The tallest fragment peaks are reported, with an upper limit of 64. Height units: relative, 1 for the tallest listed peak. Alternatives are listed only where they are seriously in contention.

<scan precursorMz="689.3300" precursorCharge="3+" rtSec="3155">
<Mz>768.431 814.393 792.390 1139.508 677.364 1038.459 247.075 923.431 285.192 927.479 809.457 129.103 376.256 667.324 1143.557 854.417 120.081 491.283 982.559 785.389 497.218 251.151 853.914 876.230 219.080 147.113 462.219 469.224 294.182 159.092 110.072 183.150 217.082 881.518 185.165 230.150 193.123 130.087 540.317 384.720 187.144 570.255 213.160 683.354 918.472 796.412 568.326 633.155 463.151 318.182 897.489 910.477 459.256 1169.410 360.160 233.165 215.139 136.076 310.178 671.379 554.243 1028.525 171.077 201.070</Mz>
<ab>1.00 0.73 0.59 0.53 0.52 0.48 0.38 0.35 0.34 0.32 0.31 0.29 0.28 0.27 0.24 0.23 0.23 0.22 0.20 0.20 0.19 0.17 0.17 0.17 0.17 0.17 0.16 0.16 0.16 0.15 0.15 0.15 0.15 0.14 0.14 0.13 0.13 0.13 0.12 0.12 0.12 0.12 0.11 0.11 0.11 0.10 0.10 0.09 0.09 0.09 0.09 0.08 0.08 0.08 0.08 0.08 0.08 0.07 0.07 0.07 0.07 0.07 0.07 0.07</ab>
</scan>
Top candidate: MDLHGLFITDMDWDTKK
Assignment confidence: high, 99%
Other candidates: n/a
Mods: none
Mass error: +1.6 ppm
Backbone bonds with an ion: 14 of 16
Protein: Beta,beta-carotene 15,15'-dioxygenase (BCO1, Q9HAY6)
Residues: 511-527
Taxon: Homo sapiens
Measured neutral mass: 2064.968 Da
Peak labels: 110.072 is immonium H, 120.081 is immonium F, 129.103 is y1-H2O, 130.087 is y1-NH3, 147.113 is y1, 159.092 is immonium W, 187.144 is IT-CO internal, 215.139 is IT internal, 217.082 is TD internal, 219.080 is a2, 230.150 is TK internal, 247.075 is b2, 251.151 is LH internal, 318.182 is GLF internal, 360.160 is b3, 376.256 is y3, 462.219 is y7++, 463.151 is TDMD internal, 469.224 is a4, 491.283 is y4, 497.218 is b4, 554.243 is b5, 570.255 is y9++, 667.324 is b6, 677.364 is y5, 785.389 is y13++, 792.390 is y6, 814.393 is b7, 853.914 is y14++, 854.417 is y14++ iso1, 923.431 is y7, 927.479 is b8, 1028.525 is b9, 1038.459 is y8, 1139.508 is y9, 1143.557 is b10

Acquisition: Species of origin: Homo sapiens. Acquired with HCD fragmentation.